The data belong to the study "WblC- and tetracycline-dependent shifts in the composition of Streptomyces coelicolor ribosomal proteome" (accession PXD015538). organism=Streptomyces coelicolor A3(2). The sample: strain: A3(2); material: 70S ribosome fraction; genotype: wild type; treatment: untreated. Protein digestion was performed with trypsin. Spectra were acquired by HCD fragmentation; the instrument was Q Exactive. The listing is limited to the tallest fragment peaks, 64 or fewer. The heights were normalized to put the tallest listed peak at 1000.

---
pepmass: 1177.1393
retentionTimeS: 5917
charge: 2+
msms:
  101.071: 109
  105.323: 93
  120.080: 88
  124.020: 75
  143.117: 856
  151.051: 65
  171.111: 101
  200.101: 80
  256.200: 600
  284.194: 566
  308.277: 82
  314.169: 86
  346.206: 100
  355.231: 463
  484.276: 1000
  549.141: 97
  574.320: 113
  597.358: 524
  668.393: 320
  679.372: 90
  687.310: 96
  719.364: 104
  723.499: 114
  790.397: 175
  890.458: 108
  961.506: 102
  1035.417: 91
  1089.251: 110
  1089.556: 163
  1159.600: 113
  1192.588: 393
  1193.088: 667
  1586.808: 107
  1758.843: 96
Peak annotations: [(101.071, "immonium Q"), (120.080, "immonium F"), (143.117, "a1"), (171.111, "b1"), (200.101, "int AQ"), (256.200, "a2"), (284.194, "b2"), (314.169, "int LAE"), (346.206, "y3"), (355.231, "b3"), (484.276, "b4"), (574.320, "y5"), (597.358, "b5"), (668.393, "b6"), (679.372, "y13²⁺"), (1586.808, "y15")]
Match: (cam)-ILAELAVNDPNAFAALVEVAQK, probability 40%